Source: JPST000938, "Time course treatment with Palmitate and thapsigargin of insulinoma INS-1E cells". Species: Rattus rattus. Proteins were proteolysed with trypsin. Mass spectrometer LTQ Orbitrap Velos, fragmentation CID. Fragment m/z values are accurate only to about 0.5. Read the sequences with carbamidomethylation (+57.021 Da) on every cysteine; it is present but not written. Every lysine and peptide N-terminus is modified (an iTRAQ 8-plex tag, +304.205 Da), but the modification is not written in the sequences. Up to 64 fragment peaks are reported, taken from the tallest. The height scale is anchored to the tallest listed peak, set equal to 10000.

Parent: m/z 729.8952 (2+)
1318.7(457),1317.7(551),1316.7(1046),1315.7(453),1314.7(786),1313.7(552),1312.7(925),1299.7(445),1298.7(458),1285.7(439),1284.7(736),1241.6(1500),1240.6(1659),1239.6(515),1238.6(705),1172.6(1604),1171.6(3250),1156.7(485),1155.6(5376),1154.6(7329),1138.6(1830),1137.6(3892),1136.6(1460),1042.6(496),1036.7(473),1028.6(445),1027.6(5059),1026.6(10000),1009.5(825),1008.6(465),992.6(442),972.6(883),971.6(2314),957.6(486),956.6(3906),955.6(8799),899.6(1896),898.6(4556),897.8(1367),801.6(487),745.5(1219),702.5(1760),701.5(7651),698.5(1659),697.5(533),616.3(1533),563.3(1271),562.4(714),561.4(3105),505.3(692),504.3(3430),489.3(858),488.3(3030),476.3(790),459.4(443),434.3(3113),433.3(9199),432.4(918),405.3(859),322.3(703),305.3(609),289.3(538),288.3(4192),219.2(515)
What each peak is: y(10) = 1026.6, b(1) = 433.3, y(9) = 955.6, b(9)-NH3 = 1154.6, b(9)-NH3 13C = 1155.6, y(10) 13C = 1027.6, y(8) = 898.6, y(2) = 288.3, y(9) 13C = 956.6, b(2) = 504.3, b(9) = 1171.6, b(1) 13C = 434.3, b(3) = 561.4, y(4) = 488.3, b(7) = 971.6, y(8) 13C = 899.6, b(9) 13C = 1172.6, b(5) = 745.5, b(7) 13C = 972.6, a(1) = 405.3, y(4) 13C = 489.3, y(10)-NH3 = 1009.5, a(2) = 476.3, b(10) = 1284.7, b(3) 13C = 562.4, b(2) 13C = 505.3, y(6)-NH3 = 697.5, b(8) = 1042.6, y(7) = 801.6, y(10)-H2O = 1008.6, b(10) 13C = 1285.7
Proposed peptides: {"QAGPSPEAELR": "very strong, 99%"}
Formula: C55[13C]7H103N18[15N]O21
Error: -1.6 ppm
Explained intensity: 70%
Bonds covered: 9 of 10
From protein: Ribosome biogenesis regulatory protein homolog (Rrs1, A1A5P2)
Residues: 52-62
Stretches of unproven order: P6-E7